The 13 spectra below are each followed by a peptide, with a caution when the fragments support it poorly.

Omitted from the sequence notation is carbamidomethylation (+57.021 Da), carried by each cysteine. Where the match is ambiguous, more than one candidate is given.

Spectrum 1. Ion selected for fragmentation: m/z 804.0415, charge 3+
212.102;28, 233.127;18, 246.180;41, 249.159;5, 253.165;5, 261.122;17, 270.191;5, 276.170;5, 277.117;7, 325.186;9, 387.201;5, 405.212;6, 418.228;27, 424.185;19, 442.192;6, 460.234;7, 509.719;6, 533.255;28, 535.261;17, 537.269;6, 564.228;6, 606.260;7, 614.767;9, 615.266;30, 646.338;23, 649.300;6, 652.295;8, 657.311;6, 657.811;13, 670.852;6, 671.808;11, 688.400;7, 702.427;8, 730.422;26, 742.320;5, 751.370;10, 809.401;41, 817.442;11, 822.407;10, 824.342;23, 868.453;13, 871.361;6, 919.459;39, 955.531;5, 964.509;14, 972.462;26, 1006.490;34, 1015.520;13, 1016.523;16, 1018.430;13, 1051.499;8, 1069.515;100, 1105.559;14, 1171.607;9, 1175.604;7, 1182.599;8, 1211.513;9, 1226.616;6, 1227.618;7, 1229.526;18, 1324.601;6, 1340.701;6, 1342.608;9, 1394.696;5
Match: no peptide assigned

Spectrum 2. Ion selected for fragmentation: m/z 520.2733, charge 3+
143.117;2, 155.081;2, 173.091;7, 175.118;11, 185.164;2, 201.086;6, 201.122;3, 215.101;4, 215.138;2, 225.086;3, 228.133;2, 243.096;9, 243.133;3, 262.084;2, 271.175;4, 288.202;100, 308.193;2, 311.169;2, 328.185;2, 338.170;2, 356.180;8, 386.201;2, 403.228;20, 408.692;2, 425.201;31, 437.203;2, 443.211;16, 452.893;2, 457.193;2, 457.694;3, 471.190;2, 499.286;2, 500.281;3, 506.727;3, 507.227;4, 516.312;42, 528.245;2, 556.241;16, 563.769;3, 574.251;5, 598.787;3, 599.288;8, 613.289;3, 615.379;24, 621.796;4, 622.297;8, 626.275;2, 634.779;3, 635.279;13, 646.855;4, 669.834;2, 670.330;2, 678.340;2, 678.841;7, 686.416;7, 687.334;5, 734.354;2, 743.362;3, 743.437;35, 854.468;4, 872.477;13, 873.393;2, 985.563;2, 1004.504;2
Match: [Acetyl]-AEISMLEGAVLDIR, probability 85%
Calculated monoisotopic mass: 1557.8072 Da
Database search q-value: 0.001
Protein: Glutathione S-transferase class-mu 26 kDa isozyme (P08515)
Fragment matches:
175.12 y1
288.20 y2
403.23 y3
516.31 y4
615.38 y5
308.19 y5++
686.42 y6
743.44 y7
872.48 y8
985.56 y9
243.10 b2
356.18 b3
443.21 b4
574.25 b5
687.33 b6
873.39 b8
271.18 y2-NH3
386.20 y3-NH3
499.29 y4-NH3
854.47 y8-H2O
225.09 b2-H2O
338.17 b3-H2O
425.20 b4-H2O
556.24 b5-H2O
215.10 a2
328.19 a3
201.12 int(IS)
215.14 int(EI-CO)
228.13 int(GAV)
243.13 int(EI)

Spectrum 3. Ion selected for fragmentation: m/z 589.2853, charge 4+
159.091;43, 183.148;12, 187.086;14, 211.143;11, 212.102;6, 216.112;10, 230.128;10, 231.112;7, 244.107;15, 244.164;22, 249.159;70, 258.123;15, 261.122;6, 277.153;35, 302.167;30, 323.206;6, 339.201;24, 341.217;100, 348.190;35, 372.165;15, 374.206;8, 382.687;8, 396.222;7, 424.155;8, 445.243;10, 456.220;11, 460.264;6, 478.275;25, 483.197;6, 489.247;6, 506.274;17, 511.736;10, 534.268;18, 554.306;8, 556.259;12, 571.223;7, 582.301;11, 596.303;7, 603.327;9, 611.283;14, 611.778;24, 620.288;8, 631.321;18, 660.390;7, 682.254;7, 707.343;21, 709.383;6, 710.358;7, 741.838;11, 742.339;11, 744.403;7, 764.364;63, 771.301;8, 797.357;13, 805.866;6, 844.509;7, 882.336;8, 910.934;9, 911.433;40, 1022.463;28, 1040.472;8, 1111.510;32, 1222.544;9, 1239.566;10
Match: YIAWPLQGWQAT[Formyl]FGGGDHPPK, probability 90%
Calculated monoisotopic mass: 2353.1280 Da
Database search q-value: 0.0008
Protein: Glutathione S-transferase class-mu 26 kDa isozyme (P08515)
Fragment matches:
244.16 y2
341.22 y3
478.28 y4
707.34 y7
764.36 y8
382.69 y8++
911.43 y9
456.22 y9++
1040.47 y10
1111.51 y11
556.26 y11++
1239.57 y12
620.29 y12++
741.84 y14++
805.87 y15++
910.93 y17++
277.15 b2
348.19 b3
534.27 b4
631.32 b5
744.40 b6
323.21 y3-H2O
460.26 y4-H2O
1022.46 y10-H2O
511.74 y10-H2O++
1222.54 y12-NH3
611.28 y12-H2O++
611.78 y12-NH3++
797.36 y15-NH3++
249.16 a2
506.27 a4
603.33 a5
183.15 int(PL-CO)
211.14 int(PL)
216.11 int(GW-CO)
230.13 int(AW-CO)
244.11 int(GW)
258.12 int(AW)
339.20 int(PLQ)
372.17 int(QGW)
396.22 int(PLQG)
582.30 int(PLQGW)
710.36 int(PLQGWQ)
159.09 imm. W
742.34 y14++ 13C

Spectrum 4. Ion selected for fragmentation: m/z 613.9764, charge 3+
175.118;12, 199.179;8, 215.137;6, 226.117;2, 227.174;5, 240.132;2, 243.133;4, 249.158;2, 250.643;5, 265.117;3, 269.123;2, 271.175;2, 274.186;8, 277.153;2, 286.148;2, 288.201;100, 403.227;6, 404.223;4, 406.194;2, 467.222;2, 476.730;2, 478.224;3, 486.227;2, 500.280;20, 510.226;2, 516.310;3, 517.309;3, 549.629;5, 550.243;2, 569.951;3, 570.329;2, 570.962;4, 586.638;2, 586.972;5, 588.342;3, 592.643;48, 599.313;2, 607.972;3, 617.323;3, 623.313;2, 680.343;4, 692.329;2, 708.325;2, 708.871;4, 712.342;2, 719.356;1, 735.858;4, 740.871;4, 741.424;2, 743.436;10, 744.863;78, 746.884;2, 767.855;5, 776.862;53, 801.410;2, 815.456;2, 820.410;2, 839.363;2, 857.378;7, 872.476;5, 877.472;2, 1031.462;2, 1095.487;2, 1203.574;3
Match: unknown

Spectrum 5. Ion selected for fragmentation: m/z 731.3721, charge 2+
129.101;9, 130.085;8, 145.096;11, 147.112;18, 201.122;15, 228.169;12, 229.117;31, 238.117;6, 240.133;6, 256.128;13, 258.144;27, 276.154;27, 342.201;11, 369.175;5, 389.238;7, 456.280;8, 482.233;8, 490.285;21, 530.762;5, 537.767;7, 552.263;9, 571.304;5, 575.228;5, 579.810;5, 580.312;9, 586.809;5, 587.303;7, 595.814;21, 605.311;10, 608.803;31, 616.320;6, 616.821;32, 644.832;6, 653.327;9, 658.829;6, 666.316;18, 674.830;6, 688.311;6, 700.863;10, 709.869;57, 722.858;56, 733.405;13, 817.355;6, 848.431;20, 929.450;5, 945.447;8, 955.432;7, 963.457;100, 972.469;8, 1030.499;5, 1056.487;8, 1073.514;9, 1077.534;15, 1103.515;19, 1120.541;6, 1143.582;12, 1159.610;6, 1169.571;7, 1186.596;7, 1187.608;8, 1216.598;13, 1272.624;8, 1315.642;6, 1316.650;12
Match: LDLR[Deamidated]DDKDTIEK, probability 90%
Calculated monoisotopic mass: 1460.7359 Da
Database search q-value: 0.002
Fragment matches:
147.11 y1
276.15 y2
389.24 y3
490.29 y4
605.31 y5
733.41 y6
848.43 y7
963.46 y8
482.23 y8++
1120.54 y9
674.83 y11++
229.12 b2
342.20 b3
1073.51 b9
1186.60 b10
1315.64 b11
129.10 y1-H2O
130.09 y1-NH3
258.14 y2-H2O
587.30 y5-H2O
945.45 y8-H2O
1103.52 y9-NH3
552.26 y9-NH3++
1216.60 y10-NH3
608.80 y10-NH3++
666.32 y11-NH3++
955.43 b8-NH3
1056.49 b9-NH3
1169.57 b10-NH3
201.12 a2
722.86 parent-NH3++
1187.61 b10 13C

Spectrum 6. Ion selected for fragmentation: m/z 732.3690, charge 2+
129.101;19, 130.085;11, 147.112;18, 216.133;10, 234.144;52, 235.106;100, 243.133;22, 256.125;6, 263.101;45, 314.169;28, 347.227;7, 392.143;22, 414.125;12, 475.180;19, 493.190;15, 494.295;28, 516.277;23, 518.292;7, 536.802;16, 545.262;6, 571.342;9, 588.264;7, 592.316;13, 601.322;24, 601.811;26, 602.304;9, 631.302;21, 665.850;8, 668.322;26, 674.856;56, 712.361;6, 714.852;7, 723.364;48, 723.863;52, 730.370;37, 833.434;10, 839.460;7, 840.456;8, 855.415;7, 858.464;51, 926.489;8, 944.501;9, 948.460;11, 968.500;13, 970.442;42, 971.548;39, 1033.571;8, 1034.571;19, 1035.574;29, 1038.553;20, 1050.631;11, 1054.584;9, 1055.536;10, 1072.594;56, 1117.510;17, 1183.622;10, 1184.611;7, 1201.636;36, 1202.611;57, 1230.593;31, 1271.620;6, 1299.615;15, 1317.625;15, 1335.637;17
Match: DFETLKVDFLSK plus a sodium ion in place of a proton (+21.982 Da), site not determined, probability 90%
Protein: Glutathione S-transferase class-mu 26 kDa isozyme (P08515)
Fragment matches:
147.11 y1
234.14 y2
347.23 y3
494.30 y4
631.30 y5
730.37 y6
858.46 y7
971.55 y8
1072.59 y9
536.80 y9++
1201.64 y10
601.32 y10++
674.86 y11++
263.10 b2
392.14 b3
493.19 b4
833.43 b7
970.44 b8
1117.51 b9
1230.59 b10
1317.63 b11
129.10 y1-H2O
130.09 y1-NH3
216.13 y2-H2O
712.36 y6-H2O
840.46 y7-H2O
1054.58 y9-H2O
1183.62 y10-H2O
1184.61 y10-NH3
592.32 y10-H2O++
665.85 y11-H2O++
475.18 b4-H2O
588.26 b5-H2O
1299.62 b11-H2O
235.11 a2
723.36 parent-H2O++
723.86 parent-NH3++

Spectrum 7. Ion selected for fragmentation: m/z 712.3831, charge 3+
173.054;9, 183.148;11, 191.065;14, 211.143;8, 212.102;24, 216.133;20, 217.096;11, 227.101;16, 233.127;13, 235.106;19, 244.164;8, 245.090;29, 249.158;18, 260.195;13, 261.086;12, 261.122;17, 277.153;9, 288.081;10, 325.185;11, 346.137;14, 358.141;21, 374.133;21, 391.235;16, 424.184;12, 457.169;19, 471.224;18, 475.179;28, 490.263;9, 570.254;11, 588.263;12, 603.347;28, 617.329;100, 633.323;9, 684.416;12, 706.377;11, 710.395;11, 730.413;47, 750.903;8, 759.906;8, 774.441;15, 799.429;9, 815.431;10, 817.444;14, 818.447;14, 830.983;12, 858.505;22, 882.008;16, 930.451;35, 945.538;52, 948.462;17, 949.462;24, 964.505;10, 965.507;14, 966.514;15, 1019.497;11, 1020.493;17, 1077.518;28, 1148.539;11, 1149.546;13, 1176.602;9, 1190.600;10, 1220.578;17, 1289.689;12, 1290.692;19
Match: D[Dehydrated]FETLKVDFLSKLPEMLK, probability 85%
Calculated monoisotopic mass: 2134.1384 Da
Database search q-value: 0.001
Protein: Glutathione S-transferase class-mu 26 kDa isozyme (P08515)
Fragment matches:
260.20 y2
391.24 y3
617.33 y5
730.41 y6
858.51 y7
945.54 y8
603.35 y10++
710.40 y12++
774.44 y13++
830.98 y14++
245.09 b2
374.13 b3
475.18 b4
588.26 b5
815.43 b7
930.45 b8
1077.52 b9
1190.60 b10
759.91 b13++
457.17 b4-H2O
570.25 b5-H2O
750.90 b13-H2O++
799.43 b14-H2O++
217.10 a2
346.14 a3
706.38 parent-H2O+++
183.15 int(LP-CO)
211.14 int(LP)
216.13 int(SK)
227.10 int(PE)
358.14 int(PEM)
471.22 int(LPEM)
490.26 int(KVDF)

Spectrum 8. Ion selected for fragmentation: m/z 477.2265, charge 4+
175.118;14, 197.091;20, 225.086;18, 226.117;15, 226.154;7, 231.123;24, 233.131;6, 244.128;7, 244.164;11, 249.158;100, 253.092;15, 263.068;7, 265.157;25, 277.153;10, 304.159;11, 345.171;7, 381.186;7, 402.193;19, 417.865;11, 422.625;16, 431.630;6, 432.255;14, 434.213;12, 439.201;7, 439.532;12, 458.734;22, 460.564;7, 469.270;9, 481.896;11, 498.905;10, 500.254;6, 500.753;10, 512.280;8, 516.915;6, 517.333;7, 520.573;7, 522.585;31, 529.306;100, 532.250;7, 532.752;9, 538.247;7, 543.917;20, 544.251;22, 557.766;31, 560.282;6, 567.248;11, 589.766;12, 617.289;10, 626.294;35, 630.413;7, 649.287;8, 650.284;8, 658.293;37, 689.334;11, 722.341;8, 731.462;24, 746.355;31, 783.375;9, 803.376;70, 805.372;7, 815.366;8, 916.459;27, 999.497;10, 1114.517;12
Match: YIADKHN[Deamidated]M[Oxidation]LGGCPKER, probability 98%
Calculated monoisotopic mass: 1904.8873 Da
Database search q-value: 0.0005
Protein: Glutathione S-transferase class-mu 26 kDa isozyme (P08515)
Fragment matches:
175.12 y1
304.16 y2
432.26 y3
529.31 y4
265.16 y4++
689.33 y5
345.17 y5++
746.36 y6
803.38 y7
402.19 y7++
916.46 y8
458.73 y8++
532.25 y9++
589.77 y10++
658.29 y11++
439.20 y11+++
722.34 y12++
481.90 y12+++
815.37 y14++
543.92 y14+++
277.15 b2
512.28 y4-NH3
999.50 y9-CH4SO
500.25 y9-CH4SO++
1114.52 y10-CH4SO
557.77 y10-CH4SO++
626.29 y11-CH4SO++
649.29 y11-H2O++
783.38 y14-CH4SO++
249.16 a2
226.15 int(PK)
244.13 int(DK)
253.09 int(HN[Deamidated])
263.07 int(N[Deamidated]M[Oxidation])
381.19 int(DKH)
532.75 y9++ 13C
544.25 y14+++ 13C

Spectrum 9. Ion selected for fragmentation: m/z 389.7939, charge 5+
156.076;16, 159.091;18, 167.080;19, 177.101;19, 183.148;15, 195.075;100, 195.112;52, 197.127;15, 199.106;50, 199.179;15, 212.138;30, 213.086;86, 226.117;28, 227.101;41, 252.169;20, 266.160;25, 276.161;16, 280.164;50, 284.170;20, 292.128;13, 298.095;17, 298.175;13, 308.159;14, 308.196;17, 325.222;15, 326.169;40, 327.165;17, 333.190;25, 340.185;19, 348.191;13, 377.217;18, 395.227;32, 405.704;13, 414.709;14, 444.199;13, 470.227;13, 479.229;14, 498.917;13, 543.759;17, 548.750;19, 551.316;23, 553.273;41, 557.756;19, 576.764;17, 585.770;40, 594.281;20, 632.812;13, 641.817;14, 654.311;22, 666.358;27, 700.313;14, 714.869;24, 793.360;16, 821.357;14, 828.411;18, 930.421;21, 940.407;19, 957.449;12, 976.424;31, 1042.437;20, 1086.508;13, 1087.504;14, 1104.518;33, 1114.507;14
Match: none found

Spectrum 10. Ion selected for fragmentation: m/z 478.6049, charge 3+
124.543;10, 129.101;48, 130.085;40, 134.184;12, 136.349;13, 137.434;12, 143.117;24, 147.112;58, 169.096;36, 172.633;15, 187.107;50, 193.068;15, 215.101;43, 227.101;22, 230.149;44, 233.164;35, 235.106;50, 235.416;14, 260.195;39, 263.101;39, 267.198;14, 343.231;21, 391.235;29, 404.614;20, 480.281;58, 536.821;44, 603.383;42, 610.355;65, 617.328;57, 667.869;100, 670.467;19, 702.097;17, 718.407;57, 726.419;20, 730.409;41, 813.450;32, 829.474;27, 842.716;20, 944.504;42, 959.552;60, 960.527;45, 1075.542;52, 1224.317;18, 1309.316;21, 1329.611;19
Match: VDFLSK[Methyl]LPEMLK, probability 90%
Calculated monoisotopic mass: 1432.8000 Da
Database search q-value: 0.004
Protein: Glutathione S-transferase class-mu 26 kDa isozyme (P08515)
Fragment matches:
147.11 y1
260.20 y2
391.24 y3
617.33 y5
730.41 y6
959.55 y8
480.28 y8++
536.82 y9++
610.36 y10++
667.87 y11++
215.10 b2
129.10 y1-H2O
130.09 y1-NH3
187.11 a2
227.10 int(PE)
230.15 int(SK[Methyl])
235.11 int(DF-CO)
263.10 int(DF)
343.23 int(LSK[Methyl])

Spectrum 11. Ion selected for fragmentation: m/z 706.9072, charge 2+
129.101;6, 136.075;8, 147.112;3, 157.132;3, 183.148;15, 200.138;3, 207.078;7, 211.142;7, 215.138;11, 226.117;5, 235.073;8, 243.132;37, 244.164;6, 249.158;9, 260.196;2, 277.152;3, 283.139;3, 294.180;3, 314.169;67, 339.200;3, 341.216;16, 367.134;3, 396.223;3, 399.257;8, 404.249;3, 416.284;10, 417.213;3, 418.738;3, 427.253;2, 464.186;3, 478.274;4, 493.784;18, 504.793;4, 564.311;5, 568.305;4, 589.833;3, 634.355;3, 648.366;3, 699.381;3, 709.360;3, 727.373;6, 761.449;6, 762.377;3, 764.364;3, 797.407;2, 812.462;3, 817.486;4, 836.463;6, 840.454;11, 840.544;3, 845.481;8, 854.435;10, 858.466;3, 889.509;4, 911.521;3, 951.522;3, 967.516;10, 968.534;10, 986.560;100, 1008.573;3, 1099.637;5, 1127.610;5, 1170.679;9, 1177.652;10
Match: no peptide assigned

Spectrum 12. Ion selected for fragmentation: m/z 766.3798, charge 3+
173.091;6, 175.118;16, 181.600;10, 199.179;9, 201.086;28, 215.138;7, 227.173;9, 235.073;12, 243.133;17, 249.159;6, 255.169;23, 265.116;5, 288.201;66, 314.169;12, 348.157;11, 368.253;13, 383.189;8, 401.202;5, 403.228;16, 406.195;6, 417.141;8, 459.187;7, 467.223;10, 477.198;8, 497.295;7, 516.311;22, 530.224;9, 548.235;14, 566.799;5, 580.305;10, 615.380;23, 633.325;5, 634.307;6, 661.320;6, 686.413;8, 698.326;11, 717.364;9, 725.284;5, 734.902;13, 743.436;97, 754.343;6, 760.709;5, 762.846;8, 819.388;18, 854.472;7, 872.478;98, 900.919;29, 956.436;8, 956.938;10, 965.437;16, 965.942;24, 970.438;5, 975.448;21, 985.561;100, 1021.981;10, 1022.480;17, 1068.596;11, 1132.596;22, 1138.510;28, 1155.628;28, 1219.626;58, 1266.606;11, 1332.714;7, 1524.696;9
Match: [Formyl]-LLLEYLEEKYEEHLYER, probability 80%
Fragment matches:
175.12 y1
467.22 y3
580.31 y4
717.36 y5
975.45 y7
1138.51 y8
1266.61 y9
698.33 y10++
1524.70 y11
762.85 y11++
819.39 y12++
900.92 y13++
965.44 y14++
1021.98 y15++
255.17 b2
368.25 b3
497.30 b4
956.44 y14-H2O++
227.17 a2
760.71 parent-NH3+++
406.20 int(LEY)
956.94 y14-H2O++ 13C
965.94 y14++ 13C
1022.48 y15++ 13C

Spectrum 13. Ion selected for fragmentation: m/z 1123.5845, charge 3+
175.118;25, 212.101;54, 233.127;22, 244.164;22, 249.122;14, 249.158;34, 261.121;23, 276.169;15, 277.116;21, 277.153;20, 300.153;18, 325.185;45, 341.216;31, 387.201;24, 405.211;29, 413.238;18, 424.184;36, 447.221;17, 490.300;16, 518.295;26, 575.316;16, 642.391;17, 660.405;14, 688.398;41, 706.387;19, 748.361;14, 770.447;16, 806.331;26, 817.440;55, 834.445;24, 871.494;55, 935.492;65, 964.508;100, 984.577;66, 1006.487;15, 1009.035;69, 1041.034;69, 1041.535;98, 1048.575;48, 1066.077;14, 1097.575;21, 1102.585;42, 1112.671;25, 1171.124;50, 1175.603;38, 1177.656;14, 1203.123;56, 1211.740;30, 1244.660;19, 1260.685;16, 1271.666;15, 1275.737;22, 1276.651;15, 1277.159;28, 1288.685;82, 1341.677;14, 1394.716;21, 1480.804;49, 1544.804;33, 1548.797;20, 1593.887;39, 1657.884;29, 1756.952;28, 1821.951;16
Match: KFELGLEFPNLPYYID[Dehydrated]GDVKLTQSM[Oxidation]AIIR, probability 45%; KFELGLEFPNLPYYIDGD[Dehydrated]VKLTQSM[Oxidation]AIIR, probability 45%
The doubt is over which residue is modified.
Protein: Glutathione S-transferase class-mu 26 kDa isozyme (P08515)
Fragment matches under the best match:
175.12 y1
706.39 y6
834.45 y7
935.49 y8
1048.58 y9
1275.74 y11
1544.80 y14
1657.88 y15
1041.03 y18++
1097.58 y19++
1203.12 y21++
1276.65 y22++
276.17 b2
405.21 b3
518.30 b4
575.32 b5
688.40 b6
817.44 b7
964.51 b8
1175.60 b10
1288.69 b11
1548.80 b13
642.39 y6-CH4SO
770.45 y7-CH4SO
871.49 y8-CH4SO
984.58 y9-CH4SO
1112.67 y10-CH4SO
1211.74 y11-CH4SO
1480.80 y14-CH4SO
1593.89 y15-CH4SO
1756.95 y16-CH4SO
1009.04 y18-CH4SO++
1171.12 y21-CH4SO++
1244.66 y22-CH4SO++
387.20 b3-H2O
1271.67 b11-NH3
490.30 a4
660.41 a6
1260.69 a11
212.10 int(PN)
233.13 int(PY-CO)
249.12 int(FE-CO)
249.16 int(YI-CO)
261.12 int(PY)
277.12 int(FE)
277.15 int(YI)
300.15 int(ELG)
325.19 int(PNL)
413.24 int(ELGL)
424.18 int(PYY)
447.22 int(FELG)
748.36 int(PNLPYY)
1041.54 y18++ 13C
1277.16 y22++ 13C

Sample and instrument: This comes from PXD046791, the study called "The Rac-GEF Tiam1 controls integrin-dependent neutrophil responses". Sample organism: Mus musculus. The study asks how the Rac-GEF Tiam1 controls neutrophil adhesion, migration and effector responses. Proteins binding nucleotide-free GST-Rac1-G15A were pulled down from fMLP-stimulated wild type and Tiam1 knockout mouse neutrophils and identified by mass spectrometry. Sample conditions: material: neutrophils; treatment: fMLP; bait GST-Rac1-G15A; extract: GST-Rac1-G15A pull-down, high-pH reversed-phase fractions. The peptides come from proteins digested with trypsin. Which instrument and fragmentation? Orbitrap Fusion Lumos and HCD.